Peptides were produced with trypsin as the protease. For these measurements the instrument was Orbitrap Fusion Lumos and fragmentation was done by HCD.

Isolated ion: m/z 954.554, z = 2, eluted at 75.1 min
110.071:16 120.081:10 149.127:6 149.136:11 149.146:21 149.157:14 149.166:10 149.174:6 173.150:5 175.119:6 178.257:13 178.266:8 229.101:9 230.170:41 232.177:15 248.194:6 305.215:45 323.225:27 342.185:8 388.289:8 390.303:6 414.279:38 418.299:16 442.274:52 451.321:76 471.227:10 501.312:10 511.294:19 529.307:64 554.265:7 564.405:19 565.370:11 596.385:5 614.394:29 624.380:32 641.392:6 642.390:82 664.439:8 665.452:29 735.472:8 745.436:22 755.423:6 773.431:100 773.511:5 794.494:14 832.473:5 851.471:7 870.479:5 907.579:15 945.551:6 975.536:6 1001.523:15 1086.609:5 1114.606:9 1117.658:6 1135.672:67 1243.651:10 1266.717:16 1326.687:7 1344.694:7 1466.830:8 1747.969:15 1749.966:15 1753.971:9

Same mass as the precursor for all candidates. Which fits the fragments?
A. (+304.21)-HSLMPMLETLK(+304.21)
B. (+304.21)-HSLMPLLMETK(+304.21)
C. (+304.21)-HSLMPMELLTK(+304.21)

A ((+304.21)-HSLMPMLETLK(+304.21)). Matching b and y ions: 17 for A, 9 for B and 13 for C.

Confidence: confident, 99%
Identified fragments: 110.071 [Imm-H], 229.101 [internal MP], 305.215 [intact tag], 342.185 [internal LMP], 414.279 [a1], 442.274 [b1], 451.321 [y1], 471.227 [internal PMLE], 501.312 [a2], 511.294 [b2-H2O], 529.307 [b2], 564.405 [y2], 614.394 [a3], 624.380 [b3-H2O], 642.390 [b3], 665.452 [y3], 745.436 [a4], 755.423 [b4-H2O], 773.431 [b4], 794.494 [y4], 870.479 [b5], 907.579 [y5], 945.551 [precursor-H2O++], 1001.523 [b6], 1086.609 [a7], 1114.606 [b7], 1117.658 [y7-H2O], 1135.672 [y7], 1243.651 [b8], 1266.717 [y8], 1326.687 [b9-H2O], 1344.694 [b9], 1466.830 [y10]